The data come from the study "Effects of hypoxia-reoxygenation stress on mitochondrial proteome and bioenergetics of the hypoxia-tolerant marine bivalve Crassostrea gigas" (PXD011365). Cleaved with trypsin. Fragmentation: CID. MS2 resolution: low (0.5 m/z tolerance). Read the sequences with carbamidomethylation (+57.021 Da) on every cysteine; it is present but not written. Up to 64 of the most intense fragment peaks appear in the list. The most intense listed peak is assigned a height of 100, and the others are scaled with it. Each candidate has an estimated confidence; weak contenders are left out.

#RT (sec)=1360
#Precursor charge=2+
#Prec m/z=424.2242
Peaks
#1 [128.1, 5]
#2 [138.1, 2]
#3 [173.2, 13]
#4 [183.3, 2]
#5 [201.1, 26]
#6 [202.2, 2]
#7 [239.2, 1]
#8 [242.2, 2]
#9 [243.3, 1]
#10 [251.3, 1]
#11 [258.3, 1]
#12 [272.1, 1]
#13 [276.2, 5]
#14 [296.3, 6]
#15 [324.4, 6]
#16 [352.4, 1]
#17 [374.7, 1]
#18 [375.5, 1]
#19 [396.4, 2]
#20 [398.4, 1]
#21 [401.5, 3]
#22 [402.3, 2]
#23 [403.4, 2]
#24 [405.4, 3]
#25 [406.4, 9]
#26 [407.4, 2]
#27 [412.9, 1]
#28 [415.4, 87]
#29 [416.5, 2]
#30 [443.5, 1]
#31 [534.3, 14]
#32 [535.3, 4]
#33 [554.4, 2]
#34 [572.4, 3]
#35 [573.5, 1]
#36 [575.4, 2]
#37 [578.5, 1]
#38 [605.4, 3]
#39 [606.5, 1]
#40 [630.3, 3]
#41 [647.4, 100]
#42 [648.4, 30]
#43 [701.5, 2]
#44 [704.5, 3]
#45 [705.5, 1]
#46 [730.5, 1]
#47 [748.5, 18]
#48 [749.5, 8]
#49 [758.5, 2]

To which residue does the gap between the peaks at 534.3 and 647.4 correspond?
Observed difference: 113.1. Matching residue: leucine or isoleucine (L/I). Residue mass: 113.1.

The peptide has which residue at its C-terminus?
The residue is lysine (K).

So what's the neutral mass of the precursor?
Neutral mass = 2 × (m/z − 1.00728) = 846.434 Da.

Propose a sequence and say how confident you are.
VTLEEEK
Estimated confidence: high, 99%

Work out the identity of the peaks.
276.2 y2 | 405.4 y3 | 534.3 y4 | 647.4 y5 | 324.4 y5++ | 748.5 y6 | 201.1 b2 | 572.4 b5 | 630.3 y5-NH3 | 296.3 b3-H2O | 173.2 a2 | 415.4 p-H2O++ | 535.3 y4 13C | 573.5 b5 13C | 648.4 y5 13C | 749.5 y6 13C

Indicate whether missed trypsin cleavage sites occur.
There are none.

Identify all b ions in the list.
b2 and b5.